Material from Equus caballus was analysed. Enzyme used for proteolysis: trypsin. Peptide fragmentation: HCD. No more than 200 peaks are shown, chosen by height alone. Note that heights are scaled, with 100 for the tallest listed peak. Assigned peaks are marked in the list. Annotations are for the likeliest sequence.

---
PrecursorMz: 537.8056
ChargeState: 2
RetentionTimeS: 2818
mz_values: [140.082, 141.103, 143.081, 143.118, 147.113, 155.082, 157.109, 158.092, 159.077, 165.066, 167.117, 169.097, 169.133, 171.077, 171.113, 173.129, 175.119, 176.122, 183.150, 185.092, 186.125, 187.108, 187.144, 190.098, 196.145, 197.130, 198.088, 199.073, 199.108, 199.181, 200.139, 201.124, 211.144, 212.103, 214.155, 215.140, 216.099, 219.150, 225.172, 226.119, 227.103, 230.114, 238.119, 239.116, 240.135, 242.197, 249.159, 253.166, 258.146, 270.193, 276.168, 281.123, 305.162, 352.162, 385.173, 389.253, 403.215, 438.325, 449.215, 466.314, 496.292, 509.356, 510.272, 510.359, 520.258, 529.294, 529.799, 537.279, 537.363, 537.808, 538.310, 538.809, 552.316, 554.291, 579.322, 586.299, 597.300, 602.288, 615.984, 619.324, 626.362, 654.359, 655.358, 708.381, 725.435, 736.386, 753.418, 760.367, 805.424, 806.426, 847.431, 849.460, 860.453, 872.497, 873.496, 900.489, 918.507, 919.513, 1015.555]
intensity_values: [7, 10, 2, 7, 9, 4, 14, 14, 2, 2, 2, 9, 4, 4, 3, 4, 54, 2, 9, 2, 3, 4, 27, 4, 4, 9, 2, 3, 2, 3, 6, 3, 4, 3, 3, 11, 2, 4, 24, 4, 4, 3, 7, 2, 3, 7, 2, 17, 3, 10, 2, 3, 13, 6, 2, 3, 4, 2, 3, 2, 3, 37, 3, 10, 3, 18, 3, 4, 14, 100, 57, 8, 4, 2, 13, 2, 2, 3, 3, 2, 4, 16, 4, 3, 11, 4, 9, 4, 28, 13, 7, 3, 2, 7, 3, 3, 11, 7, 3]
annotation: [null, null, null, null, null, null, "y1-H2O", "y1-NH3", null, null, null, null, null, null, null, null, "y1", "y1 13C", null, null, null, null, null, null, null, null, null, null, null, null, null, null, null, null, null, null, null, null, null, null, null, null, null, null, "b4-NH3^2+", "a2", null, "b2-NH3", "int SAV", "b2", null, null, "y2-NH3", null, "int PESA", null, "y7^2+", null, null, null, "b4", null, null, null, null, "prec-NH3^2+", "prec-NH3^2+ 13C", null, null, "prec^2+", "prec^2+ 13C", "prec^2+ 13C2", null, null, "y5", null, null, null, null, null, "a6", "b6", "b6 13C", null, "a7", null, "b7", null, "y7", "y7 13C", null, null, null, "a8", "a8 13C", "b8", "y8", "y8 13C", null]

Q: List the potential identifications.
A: {"RLPESAVFR": 0.99}

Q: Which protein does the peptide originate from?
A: Serpin B7 (SERPINB7, A0A9L0RSB8), residues 390 to 398.

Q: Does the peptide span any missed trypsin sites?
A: 1; cleavage was missed after R1.

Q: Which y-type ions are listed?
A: y1, y5, y7 and y8.